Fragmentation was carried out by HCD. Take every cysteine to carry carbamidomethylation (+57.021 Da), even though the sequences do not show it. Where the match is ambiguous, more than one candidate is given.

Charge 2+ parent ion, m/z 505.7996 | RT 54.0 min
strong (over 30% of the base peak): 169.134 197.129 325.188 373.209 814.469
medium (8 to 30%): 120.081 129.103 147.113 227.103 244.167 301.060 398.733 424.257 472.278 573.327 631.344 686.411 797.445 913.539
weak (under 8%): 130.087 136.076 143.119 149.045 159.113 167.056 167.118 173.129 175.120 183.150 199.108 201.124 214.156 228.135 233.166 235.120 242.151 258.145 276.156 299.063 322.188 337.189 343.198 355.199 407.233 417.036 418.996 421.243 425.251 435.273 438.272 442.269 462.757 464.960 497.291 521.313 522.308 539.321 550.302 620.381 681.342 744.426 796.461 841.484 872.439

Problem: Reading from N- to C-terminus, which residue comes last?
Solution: The residue is lysine (K).

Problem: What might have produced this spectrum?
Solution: PVQITVPEK
Reliability: 99%

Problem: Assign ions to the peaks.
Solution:
373.209	y3
169.134	a2
325.188	b3
197.129	b2
814.469	y7
686.411	y6
797.445	y7-NH3
573.327	y5
147.113	y1
227.103	PE internal
129.103	y1-H2O
913.539	y8
472.278	y4
398.733	y7-H2O(2+)
620.381	b6-H2O
421.243	b4-NH3
521.313	b5-H2O
130.087	y1-NH3
214.156	QI-CO internal
276.156	y2
228.135	VQ internal
355.199	y3-H2O
796.461	y7-H2O
343.198	QIT internal
438.272	b4
258.145	y2-H2O
242.151	QI internal
199.108	PE-CO internal
442.269	VQIT internal
539.321	b5
201.124	TV internal
173.129	TV-CO internal
497.291	p-NH3(2+)

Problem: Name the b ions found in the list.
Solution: b2, b3, b4 and b5.